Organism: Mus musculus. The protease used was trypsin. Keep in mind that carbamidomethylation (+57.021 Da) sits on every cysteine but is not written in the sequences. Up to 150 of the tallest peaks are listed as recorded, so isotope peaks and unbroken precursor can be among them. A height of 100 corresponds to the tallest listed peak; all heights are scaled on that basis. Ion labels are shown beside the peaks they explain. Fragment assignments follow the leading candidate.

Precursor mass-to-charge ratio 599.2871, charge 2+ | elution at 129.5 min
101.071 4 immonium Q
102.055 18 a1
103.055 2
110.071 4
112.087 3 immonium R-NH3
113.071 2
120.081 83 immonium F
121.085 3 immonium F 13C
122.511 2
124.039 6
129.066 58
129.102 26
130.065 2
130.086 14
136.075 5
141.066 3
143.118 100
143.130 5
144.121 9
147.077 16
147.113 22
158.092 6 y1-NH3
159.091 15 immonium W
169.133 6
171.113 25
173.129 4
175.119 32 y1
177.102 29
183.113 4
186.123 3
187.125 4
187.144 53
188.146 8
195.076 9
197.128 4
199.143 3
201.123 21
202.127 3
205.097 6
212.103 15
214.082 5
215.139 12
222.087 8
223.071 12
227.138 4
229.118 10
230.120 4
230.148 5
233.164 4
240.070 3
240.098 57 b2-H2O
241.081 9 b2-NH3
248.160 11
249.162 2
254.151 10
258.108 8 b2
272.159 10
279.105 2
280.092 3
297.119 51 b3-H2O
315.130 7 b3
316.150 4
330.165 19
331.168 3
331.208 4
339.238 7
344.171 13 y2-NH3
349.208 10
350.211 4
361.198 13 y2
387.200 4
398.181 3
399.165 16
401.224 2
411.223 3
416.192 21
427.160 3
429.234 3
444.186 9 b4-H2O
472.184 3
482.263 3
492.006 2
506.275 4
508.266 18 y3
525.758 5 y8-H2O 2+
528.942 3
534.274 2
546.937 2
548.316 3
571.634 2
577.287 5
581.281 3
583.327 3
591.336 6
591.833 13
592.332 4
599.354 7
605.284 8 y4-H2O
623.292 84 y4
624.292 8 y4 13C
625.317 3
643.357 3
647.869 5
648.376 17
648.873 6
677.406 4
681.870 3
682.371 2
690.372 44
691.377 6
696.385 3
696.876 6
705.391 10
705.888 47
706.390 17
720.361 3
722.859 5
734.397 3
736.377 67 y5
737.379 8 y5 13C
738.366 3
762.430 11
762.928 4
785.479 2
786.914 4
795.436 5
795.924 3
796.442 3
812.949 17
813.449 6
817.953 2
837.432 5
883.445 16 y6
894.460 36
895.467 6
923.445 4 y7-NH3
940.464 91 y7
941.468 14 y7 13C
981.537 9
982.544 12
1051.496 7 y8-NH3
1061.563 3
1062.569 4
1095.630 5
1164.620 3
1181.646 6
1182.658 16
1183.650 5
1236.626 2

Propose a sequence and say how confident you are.
EQGFLS[+27.9949]FWR
Conf.: probable

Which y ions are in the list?
y1, y2, y3, y4, y5, y6 and y7.

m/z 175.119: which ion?
That's y1 at m/z 175.119, in other words the last residue (R), charge 1+.

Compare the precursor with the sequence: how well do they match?
The theoretical value, m/z 599.2880, yields a relative error of -1.5 ppm.

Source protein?
ADP/ATP translocase 1 (Slc25a4, P48962), residues 64 to 72.